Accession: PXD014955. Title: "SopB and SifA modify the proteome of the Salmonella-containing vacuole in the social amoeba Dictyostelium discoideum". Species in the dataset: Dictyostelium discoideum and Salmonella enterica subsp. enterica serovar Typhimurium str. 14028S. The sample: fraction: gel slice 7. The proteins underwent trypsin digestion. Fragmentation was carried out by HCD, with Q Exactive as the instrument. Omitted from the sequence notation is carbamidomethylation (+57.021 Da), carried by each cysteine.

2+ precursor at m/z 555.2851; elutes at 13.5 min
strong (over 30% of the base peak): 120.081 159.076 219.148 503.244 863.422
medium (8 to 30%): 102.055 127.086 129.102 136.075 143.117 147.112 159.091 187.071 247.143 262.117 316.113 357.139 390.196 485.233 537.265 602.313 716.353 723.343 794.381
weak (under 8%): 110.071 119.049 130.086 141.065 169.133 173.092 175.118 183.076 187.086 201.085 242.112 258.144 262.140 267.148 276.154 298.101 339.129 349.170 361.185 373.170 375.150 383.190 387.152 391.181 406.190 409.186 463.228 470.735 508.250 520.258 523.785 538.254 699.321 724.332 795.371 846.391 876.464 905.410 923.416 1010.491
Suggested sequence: VFFNVPGSDK [0.99]
Modifications: none
Chemical formula: C52H76N12O15
Monoisotopic mass: 1108.5553 Da
Precursor error: +0.3 ppm
Bonds covered: 9 of 9
Protein match: Citrate lyase subunit beta-like protein (clybl, Q54Q74)
Protein positions: 53-62
Stretches of unproven order: none
What each peak is:
imm F 120.08
y1-H2O 129.10
y1-NH3 130.09
y1 147.11
a2 219.15
int PGS 242.11
b2 247.14
int FN 262.12
y2 262.14
y3 349.17
int PGSD 357.14
int FNV 361.19
y4 406.19
int FFN 409.19
y5-H2O 485.23
y5 503.24
b4 508.25
y6 602.31
y7-NH3 699.32
y7 716.35
y8-NH3 846.39
y8 863.42
y9 1010.49